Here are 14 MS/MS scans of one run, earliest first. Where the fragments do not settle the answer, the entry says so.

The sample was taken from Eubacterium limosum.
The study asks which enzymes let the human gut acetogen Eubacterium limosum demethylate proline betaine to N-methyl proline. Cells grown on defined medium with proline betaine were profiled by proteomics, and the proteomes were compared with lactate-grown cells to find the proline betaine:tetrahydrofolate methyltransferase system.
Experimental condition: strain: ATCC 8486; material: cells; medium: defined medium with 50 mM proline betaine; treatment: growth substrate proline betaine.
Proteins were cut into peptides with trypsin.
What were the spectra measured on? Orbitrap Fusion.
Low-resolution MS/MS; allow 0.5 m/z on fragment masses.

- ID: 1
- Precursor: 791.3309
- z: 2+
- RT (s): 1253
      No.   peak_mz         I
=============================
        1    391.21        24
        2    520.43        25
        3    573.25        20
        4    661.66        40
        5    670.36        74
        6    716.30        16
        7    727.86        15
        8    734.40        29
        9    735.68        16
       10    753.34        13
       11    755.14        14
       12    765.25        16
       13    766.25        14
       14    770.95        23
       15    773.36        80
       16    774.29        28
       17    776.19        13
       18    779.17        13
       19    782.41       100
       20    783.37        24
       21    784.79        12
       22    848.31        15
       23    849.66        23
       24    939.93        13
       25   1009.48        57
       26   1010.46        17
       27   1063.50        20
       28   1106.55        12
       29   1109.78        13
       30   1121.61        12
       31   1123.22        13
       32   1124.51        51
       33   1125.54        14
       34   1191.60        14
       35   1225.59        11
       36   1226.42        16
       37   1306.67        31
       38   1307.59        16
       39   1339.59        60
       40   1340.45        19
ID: IENTN[+0.9840]C[+57.0215]DTLEDEK, 98%
Elemental formula: C62H100N16O30S; Backbone bonds with an ion: 8 of 12; Residues the ladder does not order: I1-E2, C6-D7, T8-L9, E12-K13
What each peak is:
mz,ion
391.21,y3+
520.43,y4+
734.40,y6+
1009.48,y8+
1124.51,y9+
1225.59,y10+
1339.59,y11+
670.36,y11++
573.25,b5+
848.31,b7+
1191.60,b10+
1306.67,b11+
1106.55,y9-H2O+
716.30,b6-NH3+
782.41,parent-H2O++
1010.46,y8+ iso1
1125.54,y9+ iso1
1307.59,b11+ iso1
1340.45,y11+ iso1

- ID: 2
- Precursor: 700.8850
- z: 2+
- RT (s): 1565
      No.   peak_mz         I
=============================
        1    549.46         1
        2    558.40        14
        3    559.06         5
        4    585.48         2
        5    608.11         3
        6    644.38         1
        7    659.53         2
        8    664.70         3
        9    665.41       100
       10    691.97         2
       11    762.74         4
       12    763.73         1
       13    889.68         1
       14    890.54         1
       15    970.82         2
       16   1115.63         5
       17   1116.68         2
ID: VSVPEGTTILN[+0.9840]AAK, 50%
What each peak is:
mz,ion
1115.63,y11+
558.40,y11++
608.11,y12++
1116.68,y11+ iso1

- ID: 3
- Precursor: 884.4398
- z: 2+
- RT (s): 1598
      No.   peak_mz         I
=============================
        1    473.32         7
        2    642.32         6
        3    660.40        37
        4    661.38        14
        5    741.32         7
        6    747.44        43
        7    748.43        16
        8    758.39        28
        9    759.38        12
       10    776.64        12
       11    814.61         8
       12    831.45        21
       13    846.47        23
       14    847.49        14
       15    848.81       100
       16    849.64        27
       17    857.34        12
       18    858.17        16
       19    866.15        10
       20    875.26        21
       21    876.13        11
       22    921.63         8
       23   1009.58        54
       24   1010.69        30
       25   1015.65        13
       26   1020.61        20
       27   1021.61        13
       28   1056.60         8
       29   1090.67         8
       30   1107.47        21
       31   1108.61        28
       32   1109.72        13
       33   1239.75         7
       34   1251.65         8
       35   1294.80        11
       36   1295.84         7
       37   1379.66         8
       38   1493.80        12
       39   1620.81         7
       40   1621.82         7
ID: SQQEWVYVSGSQIQK with an M+1 precursor, 99%
Elemental formula: C78H119N21O26; Backbone bonds with an ion: 10 of 14; Residues the ladder does not order: S1-Q2, Q3-E4, G10-S11, I13-Q14
What each peak is:
mz,ion
660.40,y6+
747.44,y7+
846.47,y8+
1009.58,y9+
1108.61,y10+
1294.80,y11+
776.64,y13++
473.32,b4+
758.39,b6+
921.63,b7+
1020.61,b8+
1107.47,b9+
1251.65,b11+
1379.66,b12+
1620.81,b14+
1090.67,y10-H2O+
831.45,y14-H2O++
642.32,b5-NH3+
741.32,b6-NH3+
875.26,parent-H2O++
661.38,y6+ iso1
748.43,y7+ iso1
759.38,b6+ iso1
847.49,y8+ iso1
1010.69,y9+ iso1
1021.61,b8+ iso1
1109.72,y10+ iso1
1295.84,y11+ iso1
1621.82,b14+ iso1

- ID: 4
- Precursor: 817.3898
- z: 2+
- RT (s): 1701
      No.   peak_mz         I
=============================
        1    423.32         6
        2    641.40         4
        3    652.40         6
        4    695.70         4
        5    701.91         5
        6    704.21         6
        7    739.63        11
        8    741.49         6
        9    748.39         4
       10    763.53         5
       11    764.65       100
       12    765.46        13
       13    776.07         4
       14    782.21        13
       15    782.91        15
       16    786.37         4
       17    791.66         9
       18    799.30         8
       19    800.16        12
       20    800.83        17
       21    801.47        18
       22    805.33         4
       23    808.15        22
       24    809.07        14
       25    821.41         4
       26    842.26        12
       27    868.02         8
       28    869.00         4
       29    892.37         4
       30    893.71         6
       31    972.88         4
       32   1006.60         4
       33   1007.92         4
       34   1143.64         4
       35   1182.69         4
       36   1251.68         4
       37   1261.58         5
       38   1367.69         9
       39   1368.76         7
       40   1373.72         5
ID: HQNASFDEMAEIIK with an M+1 precursor, 85%
Elemental formula: C70H109N19O24S; Backbone bonds with an ion: 6 of 13; Residues the ladder does not order: N3-A4, S5-D7, M9-I12, I13-K14
What each peak is:
mz,ion
704.21,y6+
1182.69,y10+
1367.69,y12+
748.39,y13++
800.16,b7+
1373.72,b12+
782.21,b7-H2O+
423.32,a4+
808.15,parent-H2O++
1368.76,y12+ iso1

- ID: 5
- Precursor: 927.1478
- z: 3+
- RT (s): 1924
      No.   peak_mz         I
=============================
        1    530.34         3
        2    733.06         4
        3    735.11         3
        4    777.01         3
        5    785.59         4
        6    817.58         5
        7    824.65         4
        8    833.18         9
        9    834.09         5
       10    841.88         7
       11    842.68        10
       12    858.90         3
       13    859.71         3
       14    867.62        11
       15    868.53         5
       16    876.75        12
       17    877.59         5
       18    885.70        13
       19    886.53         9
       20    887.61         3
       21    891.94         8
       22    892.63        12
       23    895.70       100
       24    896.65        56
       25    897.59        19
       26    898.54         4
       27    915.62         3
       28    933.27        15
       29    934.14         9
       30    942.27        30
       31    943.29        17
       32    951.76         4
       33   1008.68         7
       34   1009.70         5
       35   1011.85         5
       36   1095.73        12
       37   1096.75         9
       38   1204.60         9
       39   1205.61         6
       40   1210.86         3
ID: AQDAPC[+57.0215]HNQPYSVTLSIPPSAAIVLK with an M+2 precursor, 55%
What each peak is:
mz,ion
895.70,y9+
1008.68,y10+
1095.73,y11+
735.11,b13++
785.59,b14++
841.88,b15++
885.70,b16++
942.27,b17++
833.18,b15-H2O++
896.65,y9+ iso1
1009.70,y10+ iso1
1096.75,y11+ iso1

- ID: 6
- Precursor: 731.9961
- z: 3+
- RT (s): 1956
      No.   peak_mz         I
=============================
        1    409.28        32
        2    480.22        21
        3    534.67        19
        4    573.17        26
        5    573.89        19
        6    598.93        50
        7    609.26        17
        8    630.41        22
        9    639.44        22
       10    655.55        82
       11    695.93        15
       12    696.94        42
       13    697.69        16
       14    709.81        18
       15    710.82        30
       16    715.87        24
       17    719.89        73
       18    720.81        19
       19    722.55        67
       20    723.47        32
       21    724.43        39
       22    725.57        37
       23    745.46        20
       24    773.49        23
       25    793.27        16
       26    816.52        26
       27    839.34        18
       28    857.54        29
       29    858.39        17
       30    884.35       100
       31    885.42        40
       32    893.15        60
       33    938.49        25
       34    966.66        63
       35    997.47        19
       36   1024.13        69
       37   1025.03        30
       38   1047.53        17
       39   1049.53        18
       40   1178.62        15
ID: FGDKEYVVEELC[+57.0215]DEAFDK with an M+1 precursor, 99%
Elemental formula: C97H141N21O35S; Backbone bonds with an ion: 11 of 17; Residues the ladder does not order: F1-V7
What each peak is:
mz,ion
409.28,y3+
480.22,y4+
609.26,y5+
724.43,y6+
884.35,y7+
997.47,y8+
839.34,b7+
938.49,b8+
534.67,b9++
598.93,b10++
655.55,b11++
793.27,b13++
857.54,b14++
893.15,b15++
966.66,b16++
1024.13,b17++
1049.53,b9-H2O+
885.42,y7+ iso1

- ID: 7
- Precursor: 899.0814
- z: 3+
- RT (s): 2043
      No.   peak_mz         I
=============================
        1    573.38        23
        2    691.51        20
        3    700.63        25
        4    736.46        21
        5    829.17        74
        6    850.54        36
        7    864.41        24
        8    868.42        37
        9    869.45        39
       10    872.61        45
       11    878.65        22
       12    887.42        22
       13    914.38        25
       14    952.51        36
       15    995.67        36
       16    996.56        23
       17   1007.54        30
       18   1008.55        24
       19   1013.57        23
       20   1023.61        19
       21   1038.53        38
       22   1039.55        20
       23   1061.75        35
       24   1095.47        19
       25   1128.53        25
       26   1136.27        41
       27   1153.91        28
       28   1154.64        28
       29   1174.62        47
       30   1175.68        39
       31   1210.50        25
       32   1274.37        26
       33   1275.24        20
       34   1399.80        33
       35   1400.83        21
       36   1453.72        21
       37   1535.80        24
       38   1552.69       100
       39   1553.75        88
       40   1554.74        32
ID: FSAEAAQYAVDNLDADYNYNALQK with an M+1 precursor, 65%; alternatively FSAEAAQYAVDN[+0.9840]LDADYNYNALQK, 30%
What each peak is (best match):
mz,ion
573.38,y5+
736.46,y6+
850.54,y7+
1013.57,y8+
1128.53,y9+
829.17,y14++
878.65,y15++
995.67,y17++
1095.47,y19++
1274.37,y23++
868.42,b8+
1038.53,b10+
1061.75,b19++
1153.91,b21++
1210.50,b22++
1039.55,b10+ iso1

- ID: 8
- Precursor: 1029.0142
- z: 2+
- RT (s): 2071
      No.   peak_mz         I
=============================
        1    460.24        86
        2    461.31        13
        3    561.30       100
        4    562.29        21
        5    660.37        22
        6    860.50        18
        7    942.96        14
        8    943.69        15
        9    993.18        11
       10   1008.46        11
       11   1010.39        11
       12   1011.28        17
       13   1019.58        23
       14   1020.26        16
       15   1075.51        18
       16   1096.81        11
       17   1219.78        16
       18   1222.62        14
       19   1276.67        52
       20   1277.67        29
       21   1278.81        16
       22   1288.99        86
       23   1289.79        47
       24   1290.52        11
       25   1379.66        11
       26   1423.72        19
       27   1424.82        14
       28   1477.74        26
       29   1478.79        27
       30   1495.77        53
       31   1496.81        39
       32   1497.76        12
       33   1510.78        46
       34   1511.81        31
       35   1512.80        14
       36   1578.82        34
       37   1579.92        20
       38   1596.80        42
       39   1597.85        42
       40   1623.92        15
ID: FDGIISFGGSGGTSLVTPGMR with an M+1 precursor, 99%
Elemental formula: C90H142N24O29S; Backbone bonds with an ion: 10 of 20; Residues the ladder does not order: F1-I4, G9-S10, G11-T13, S14-L15, P18-R21
What each peak is:
mz,ion
460.24,y4+
561.30,y5+
660.37,y6+
860.50,y8+
1075.51,y11+
1219.78,y13+
1276.67,y14+
1423.72,y15+
1510.78,y16+
1623.92,y17+
1495.77,b16+
1596.80,b17+
1477.74,b16-H2O+
1578.82,b17-H2O+
1019.58,parent-H2O++
461.31,y4+ iso1
562.29,y5+ iso1
1277.67,y14+ iso1
1424.82,y15+ iso1
1496.81,b16+ iso1
1511.81,y16+ iso1
1579.92,b17-H2O+ iso1
1597.85,b17+ iso1

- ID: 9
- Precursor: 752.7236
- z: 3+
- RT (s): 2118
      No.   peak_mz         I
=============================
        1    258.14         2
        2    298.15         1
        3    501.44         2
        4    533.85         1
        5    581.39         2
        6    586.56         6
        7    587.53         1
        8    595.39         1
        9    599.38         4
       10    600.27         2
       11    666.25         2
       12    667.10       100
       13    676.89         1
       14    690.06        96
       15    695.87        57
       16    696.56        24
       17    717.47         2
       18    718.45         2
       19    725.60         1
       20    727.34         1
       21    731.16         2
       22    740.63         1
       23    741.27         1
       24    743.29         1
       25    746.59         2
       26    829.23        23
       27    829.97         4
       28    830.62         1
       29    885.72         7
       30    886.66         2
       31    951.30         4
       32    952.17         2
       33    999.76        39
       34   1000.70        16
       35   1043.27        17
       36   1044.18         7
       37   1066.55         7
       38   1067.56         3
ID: GLSPMLPGISHVPFNDFDALK with an M+1 precursor, 90%
Elemental formula: C104H159N25O29S; Backbone bonds with an ion: 7 of 20; Residues the ladder does not order: G1-L2, P4-M5, G8-V12, P13-F14, N15-K21
What each peak is:
mz,ion
1066.55,y9+
829.23,y15++
885.72,y16++
999.76,y18++
667.10,y18+++
1043.27,y19++
599.38,b6+
696.56,b7+
717.47,b14++
586.56,b12-H2O++
600.27,b6+ iso1
1067.56,y9+ iso1

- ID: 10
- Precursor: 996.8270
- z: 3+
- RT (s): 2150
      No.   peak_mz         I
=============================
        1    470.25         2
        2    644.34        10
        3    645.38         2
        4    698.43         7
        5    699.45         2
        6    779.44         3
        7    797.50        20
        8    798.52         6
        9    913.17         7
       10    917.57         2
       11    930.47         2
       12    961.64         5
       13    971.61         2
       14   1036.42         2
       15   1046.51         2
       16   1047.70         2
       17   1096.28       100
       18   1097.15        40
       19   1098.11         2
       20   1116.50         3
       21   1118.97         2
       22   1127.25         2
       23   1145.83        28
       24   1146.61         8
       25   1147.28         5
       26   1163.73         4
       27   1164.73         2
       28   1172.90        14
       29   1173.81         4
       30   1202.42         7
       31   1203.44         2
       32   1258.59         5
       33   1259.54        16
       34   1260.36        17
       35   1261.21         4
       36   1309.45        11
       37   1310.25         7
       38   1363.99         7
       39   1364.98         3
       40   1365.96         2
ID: AGEIVDLVPLRPMNYC[+57.0215]LEC[+57.0215]IPEGVDK with an M+1 precursor, 98%
Elemental formula: C130H211N33O41S3; Backbone bonds with an ion: 10 of 25; Residues the ladder does not order: A1-I4, P9-R11, P12-L17, C19-I20, P21-V24, D25-K26
What each peak is:
mz,ion
644.34,y6+
917.57,y8+
1046.51,y9+
913.17,y15++
1096.28,y18++
1145.83,y19++
1202.42,y20++
1259.54,y21++
1309.45,y22++
698.43,b7+
797.50,b8+
1163.73,b11+
1172.90,b20++
1363.99,b24++
779.44,b8-H2O+
645.38,y6+ iso1
699.45,b7+ iso1
798.52,b8+ iso1
1164.73,b11+ iso1

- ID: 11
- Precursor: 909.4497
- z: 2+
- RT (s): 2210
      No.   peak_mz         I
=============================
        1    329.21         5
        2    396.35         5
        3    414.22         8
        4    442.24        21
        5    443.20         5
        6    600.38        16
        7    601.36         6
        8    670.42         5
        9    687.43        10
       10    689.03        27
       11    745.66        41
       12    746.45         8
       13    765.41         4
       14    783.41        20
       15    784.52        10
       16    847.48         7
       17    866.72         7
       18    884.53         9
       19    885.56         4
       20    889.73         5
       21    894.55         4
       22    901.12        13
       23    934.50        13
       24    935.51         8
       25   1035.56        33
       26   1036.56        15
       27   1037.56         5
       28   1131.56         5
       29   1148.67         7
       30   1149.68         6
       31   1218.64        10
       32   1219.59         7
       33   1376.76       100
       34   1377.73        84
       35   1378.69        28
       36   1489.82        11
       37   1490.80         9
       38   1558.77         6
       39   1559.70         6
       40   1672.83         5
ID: N[+0.9840]GGVLPMITSC[+57.0215]SPGWIK, 98%
Elemental formula: C80H128N20O24S2; Backbone bonds with an ion: 9 of 16; Residues the ladder does not order: N1-V4, P6-M7, P13-W15, I16-K17
What each peak is:
mz,ion
600.38,y5+
687.43,y6+
847.48,y7+
934.50,y8+
1035.56,y9+
1148.67,y10+
1376.76,y12+
689.03,y12++
1489.82,y13+
745.66,y13++
329.21,b4+
442.24,b5+
783.41,b8+
884.53,b9+
1218.64,b12+
1558.77,b15+
765.41,b8-H2O+
414.22,a5+
443.20,b5+ iso1
601.36,y5+ iso1
784.52,b8+ iso1
885.56,b9+ iso1
935.51,y8+ iso1
1036.56,y9+ iso1
1149.68,y10+ iso1
1219.59,b12+ iso1
1377.73,y12+ iso1
1490.80,y13+ iso1
1559.70,b15+ iso1

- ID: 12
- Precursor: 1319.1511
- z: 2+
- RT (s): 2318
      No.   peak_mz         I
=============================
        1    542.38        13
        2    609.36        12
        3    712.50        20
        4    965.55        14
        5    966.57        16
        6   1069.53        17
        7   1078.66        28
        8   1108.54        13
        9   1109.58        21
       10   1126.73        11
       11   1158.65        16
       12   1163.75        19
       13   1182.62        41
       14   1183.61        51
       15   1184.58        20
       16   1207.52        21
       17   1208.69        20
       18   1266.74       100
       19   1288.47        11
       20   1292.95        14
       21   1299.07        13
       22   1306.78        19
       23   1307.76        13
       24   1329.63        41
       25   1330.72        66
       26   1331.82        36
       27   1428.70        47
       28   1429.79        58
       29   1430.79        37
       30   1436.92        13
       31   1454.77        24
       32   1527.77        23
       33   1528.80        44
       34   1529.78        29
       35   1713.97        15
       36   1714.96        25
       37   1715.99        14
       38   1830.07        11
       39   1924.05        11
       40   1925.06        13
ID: YFGIQPTDSVVVFGC[+57.0215]GPVGLTYMK with an M+2 precursor, 90%
Elemental formula: C122H183N27O34S2; Backbone bonds with an ion: 9 of 23; Residues the ladder does not order: Y1-Q5, P6-D8, S9-V10, G14-C15, G16-V18, G19-L20, T21-K24
What each peak is:
mz,ion
542.38,y4+
712.50,y6+
965.55,y9+
1182.62,y11+
1329.63,y12+
1428.70,y13+
1527.77,y14+
1713.97,y16+
609.36,b5+
1108.54,b10+
1207.52,b11+
1306.78,b12+
1924.05,b18+
1288.47,b12-H2O+
1307.76,b12+ iso1
1925.06,b18+ iso1

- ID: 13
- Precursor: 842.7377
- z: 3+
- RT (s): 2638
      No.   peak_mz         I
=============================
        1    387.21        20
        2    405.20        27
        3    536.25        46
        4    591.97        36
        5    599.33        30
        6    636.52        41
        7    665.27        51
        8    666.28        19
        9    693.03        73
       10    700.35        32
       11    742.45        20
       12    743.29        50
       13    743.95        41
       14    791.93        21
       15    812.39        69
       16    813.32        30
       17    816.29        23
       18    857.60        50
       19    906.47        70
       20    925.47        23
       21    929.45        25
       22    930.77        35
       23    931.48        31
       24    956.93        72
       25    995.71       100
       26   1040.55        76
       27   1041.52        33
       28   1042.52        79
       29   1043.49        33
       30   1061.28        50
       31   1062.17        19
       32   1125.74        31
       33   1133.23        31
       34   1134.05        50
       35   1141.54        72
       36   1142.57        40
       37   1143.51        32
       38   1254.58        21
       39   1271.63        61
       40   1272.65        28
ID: IENAGDTDLITGALTDIFEMEEK with an M+1 precursor, 99%
Elemental formula: C108H173N25O42S; Backbone bonds with an ion: 12 of 22; Residues the ladder does not order: I1-D8, T11-A13, E22-K23
What each peak is:
mz,ion
405.20,y3+
536.25,y4+
665.27,y5+
812.39,y6+
925.47,y7+
1040.55,y8+
1141.54,y9+
1254.58,y10+
742.45,y13++
816.29,b8+
929.45,b9+
1042.52,b10+
1271.63,b13+
636.52,b13++
693.03,b14++
743.29,b15++
857.60,b17++
995.71,b19++
1061.28,b20++
1125.74,b21++
387.21,y3-H2O+
591.97,b12-H2O++
791.93,b16-H2O++
666.28,y5+ iso1
813.32,y6+ iso1
1041.52,y8+ iso1
1043.49,b10+ iso1
1142.57,y9+ iso1
1272.65,b13+ iso1

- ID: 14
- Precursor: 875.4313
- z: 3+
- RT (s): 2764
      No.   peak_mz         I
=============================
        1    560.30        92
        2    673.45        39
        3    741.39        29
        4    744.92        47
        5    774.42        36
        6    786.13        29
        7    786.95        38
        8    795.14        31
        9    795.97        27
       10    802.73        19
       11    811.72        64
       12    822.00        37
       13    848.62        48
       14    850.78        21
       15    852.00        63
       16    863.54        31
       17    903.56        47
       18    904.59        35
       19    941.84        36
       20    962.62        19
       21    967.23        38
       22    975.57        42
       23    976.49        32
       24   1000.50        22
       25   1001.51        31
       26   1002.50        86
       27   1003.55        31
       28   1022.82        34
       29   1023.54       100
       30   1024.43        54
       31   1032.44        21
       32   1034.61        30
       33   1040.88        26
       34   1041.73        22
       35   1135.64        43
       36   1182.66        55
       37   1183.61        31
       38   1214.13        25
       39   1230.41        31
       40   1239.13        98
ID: MN[+0.9840]GQIFNPVPFEITMETLNDALK with an M+1 precursor, 50%; alternatively MNGQIFN[+0.9840]PVPFEITMETLNDALK with an M+1 precursor, 35%
What each peak is (best match):
mz,ion
560.30,y5+
673.45,y6+
774.42,y7+
903.56,y8+
1034.61,y9+
1135.64,y10+
811.72,y14++
1002.50,b9+
744.92,b13++
1032.44,b18++
1182.66,b21++
1239.13,b22++
1023.54,b18-H2O++
1003.55,b9+ iso1